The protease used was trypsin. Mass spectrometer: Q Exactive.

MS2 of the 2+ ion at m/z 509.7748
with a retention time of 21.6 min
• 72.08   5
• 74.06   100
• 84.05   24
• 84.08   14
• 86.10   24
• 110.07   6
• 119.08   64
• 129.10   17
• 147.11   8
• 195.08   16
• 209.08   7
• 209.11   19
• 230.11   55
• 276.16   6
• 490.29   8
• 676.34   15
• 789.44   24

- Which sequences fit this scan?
  TQLADTLEK
Match confidence: secure

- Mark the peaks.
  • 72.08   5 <?>
• 74.06   100 <a1>
• 84.05   24 <E-H2O immonium>
• 84.08   14 <K-NH3 immonium>
• 86.10   24 <L/I immonium>
• 110.07   6 <?>
• 119.08   64 <?>
• 129.10   17 <y1-H2O>
• 147.11   8 <y1>
• 195.08   16 <?>
• 209.08   7 <?>
• 209.11   19 <?>
• 230.11   55 <b2>
• 276.16   6 <y2>
• 490.29   8 <y4>
• 676.34   15 <?>
• 789.44   24 <y7>

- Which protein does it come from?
  Scol-GGT (A0A646QER6), residues 214 to 222; it is shared, with other genes numbering 1.